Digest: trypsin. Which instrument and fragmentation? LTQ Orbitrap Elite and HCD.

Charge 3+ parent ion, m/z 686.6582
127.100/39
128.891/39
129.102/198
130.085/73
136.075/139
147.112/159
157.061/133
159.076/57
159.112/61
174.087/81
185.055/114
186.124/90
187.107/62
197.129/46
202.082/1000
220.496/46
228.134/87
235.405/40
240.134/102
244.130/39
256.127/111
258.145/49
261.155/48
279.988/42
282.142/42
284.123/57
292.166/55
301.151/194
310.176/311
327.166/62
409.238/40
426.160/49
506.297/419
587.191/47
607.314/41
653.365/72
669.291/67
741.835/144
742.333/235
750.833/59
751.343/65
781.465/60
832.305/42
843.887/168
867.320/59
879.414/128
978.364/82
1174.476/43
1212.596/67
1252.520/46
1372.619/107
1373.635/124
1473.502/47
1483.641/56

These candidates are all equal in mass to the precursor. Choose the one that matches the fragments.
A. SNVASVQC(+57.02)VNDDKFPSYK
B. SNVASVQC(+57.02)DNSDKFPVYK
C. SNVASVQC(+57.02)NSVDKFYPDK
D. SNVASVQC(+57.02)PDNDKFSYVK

B
b and y ions matched in the spectrum: 9 for A, 13 for B, 8 for C and 9 for D.

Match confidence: 0.99
Labelled peaks:
mz,ion
202.082,b2
506.297,y4
310.176,y2
742.333,y12-NH3^2
129.102,y1-H2O
301.151,b3
843.887,y14^2
147.112,y1
741.835,y12-H2O^2
136.075,Y immonium
879.414,y15^2
185.055,b2-NH3
1372.619,y11
240.134,internal-VAS-H2O
228.134,internal-VQ
174.087,a2
130.085,y1-NH3
653.365,y5
1212.596,y10
187.107,internal-SV
159.112,internal-SV-CO
781.465,y6
750.833,y12^2
159.076,internal-AS
284.123,b3-NH3
1483.641,y12-NH3
292.166,y2-H2O
258.145,internal-VAS
197.129,internal-PV
409.238,y3
244.130,internal-DK